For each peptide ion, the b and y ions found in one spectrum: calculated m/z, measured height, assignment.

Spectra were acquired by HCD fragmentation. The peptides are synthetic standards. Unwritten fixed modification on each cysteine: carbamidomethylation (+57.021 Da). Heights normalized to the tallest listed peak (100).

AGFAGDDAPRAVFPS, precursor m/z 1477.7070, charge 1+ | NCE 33
> 1372.664 [2%] <b14>
> 1349.648 [2%] <y13>
> 1275.612 [4%] <b13>
> 1202.580 [3%] <y12>
> 1128.543 [3%] <b12>
> 1029.475 [3%] <b11>
> 959.495 [41%] <y9>
> 958.438 [7%] <b10>
> 844.468 [100%] <y8>
> 773.430 [20%] <y7>
> 705.284 [6%] <b8>
> 676.378 [2%] <y6>
> 634.247 [4%] <b7>
> 519.220 [2%] <b6>
> 350.171 [3%] <y3>
> 347.171 [1%] <b4>
> 276.134 [3%] <b3>
> 203.103 [3%] <y2>

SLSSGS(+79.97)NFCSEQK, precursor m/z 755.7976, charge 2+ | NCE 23
> 1310.472 [28%] <y11>
> 1223.440 [17%] <y10>
> 1136.408 [12%] <y9>
> 1079.386 [9%] <y8>
> 912.388 [7%] <y7>
> 860.319 [4%] <b8>
> 798.345 [6%] <y6>
> 712.282 [5%] <y12++>
> 655.740 [100%] <y11++>
> 651.277 [20%] <y5>
> 612.224 [7%] <y10++>
> 491.246 [24%] <y4>
> 404.214 [10%] <y3>
> 375.187 [3%] <b4>
> 288.155 [16%] <b3>
> 275.171 [10%] <y2>
> 201.123 [27%] <b2>
> 147.113 [9%] <y1>

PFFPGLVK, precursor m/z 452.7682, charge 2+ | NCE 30
> 807.476 [63%] <y7>
> 660.408 [96%] <y6>
> 659.355 [18%] <b6>
> 546.271 [12%] <b5>
> 513.340 [100%] <y5>
> 416.287 [8%] <y4>
> 392.197 [15%] <b3>
> 359.265 [4%] <y3>
> 246.181 [18%] <y2>
> 245.128 [75%] <b2>
> 147.113 [44%] <y1>

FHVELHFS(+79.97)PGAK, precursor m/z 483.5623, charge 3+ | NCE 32
> 823.350 [4%] <y7>
> 763.389 [8%] <b6>
> 686.291 [8%] <y6>
> 651.787 [4%] <b11++>
> 651.306 [5%] <y11++>
> 626.330 [14%] <b5>
> 616.268 [4%] <b10++>
> 582.776 [16%] <y10++>
> 539.223 [9%] <y5>
> 468.721 [13%] <y8++>
> 412.179 [17%] <y7++>
> 384.203 [16%] <b3>
> 382.198 [8%] <b6++>
> 372.224 [62%] <y4>
> 285.135 [100%] <b2>
> 275.171 [7%] <y3>
> 218.150 [10%] <y2>
> 147.113 [34%] <y1>

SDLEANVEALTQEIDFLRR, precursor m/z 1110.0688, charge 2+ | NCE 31
> 1628.765 [4%] <b15>
> 1361.754 [4%] <y11>
> 1177.632 [6%] <y9>
> 1143.553 [4%] <b11>
> 1066.553 [3%] <y18++>
> 1042.505 [6%] <b10>
> 1009.039 [100%] <y17++>
> 952.497 [4%] <y16++>
> 929.421 [6%] <b9>
> 887.976 [31%] <y15++>
> 858.384 [6%] <b8>
> 852.457 [6%] <y14++>
> 819.484 [6%] <y6>
> 795.436 [3%] <y13++>
> 729.341 [11%] <b7>
> 706.399 [3%] <y5>
> 681.380 [20%] <y11++>
> 645.862 [3%] <y10++>
> 630.273 [8%] <b6>
> 591.373 [65%] <y4>
> 516.230 [9%] <b5>
> 445.193 [7%] <b4>
> 316.150 [8%] <b3>
> 175.119 [35%] <y1>

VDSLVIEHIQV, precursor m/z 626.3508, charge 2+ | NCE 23
> 1152.626 [22%] <y10>
> 1134.615 [12%] <b10>
> 1037.599 [47%] <y9>
> 1006.557 [25%] <b9>
> 950.567 [16%] <y8>
> 893.473 [9%] <b8>
> 837.483 [92%] <y7>
> 738.414 [100%] <y6>
> 627.371 [7%] <b6>
> 625.330 [26%] <y5>
> 567.811 [30%] <b10++>
> 519.303 [5%] <y9++>
> 514.287 [23%] <b5>
> 496.288 [23%] <y4>
> 419.245 [2%] <y7++>
> 415.219 [36%] <b4>
> 359.229 [3%] <y3>
> 302.135 [32%] <b3>
> 246.145 [10%] <y2>
> 215.103 [36%] <b2>
> 118.086 [5%] <y1>

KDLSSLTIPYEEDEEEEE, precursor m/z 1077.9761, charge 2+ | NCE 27
> 1410.543 [1%] <y11>
> 1297.459 [41%] <y10>
> 1247.652 [1%] <b11>
> 1118.609 [2%] <b10>
> 1037.343 [2%] <y8>
> 908.300 [2%] <y7>
> 858.493 [100%] <b8>
> 745.409 [17%] <b7>
> 644.361 [12%] <b6>
> 535.188 [1%] <y4>
> 531.277 [2%] <b5>
> 444.245 [3%] <b4>
> 406.146 [3%] <y3>
> 357.213 [5%] <b3>
> 277.103 [3%] <y2>
> 244.129 [2%] <b2>
> 148.060 [4%] <y1>

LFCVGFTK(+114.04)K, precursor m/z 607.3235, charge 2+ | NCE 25
> 1100.556 [8%] <y8>
> 1067.534 [4%] <b8>
> 953.487 [84%] <y7>
> 825.396 [1%] <b7>
> 793.457 [55%] <y6>
> 724.349 [3%] <b6>
> 694.388 [100%] <y5>
> 637.367 [15%] <y4>
> 577.280 [3%] <b5>
> 550.781 [32%] <y8++>
> 520.259 [7%] <b4>
> 490.298 [14%] <y3>
> 477.247 [50%] <y7++>
> 421.190 [46%] <b3>
> 389.251 [6%] <y2>
> 261.160 [30%] <b2>
> 147.113 [6%] <y1>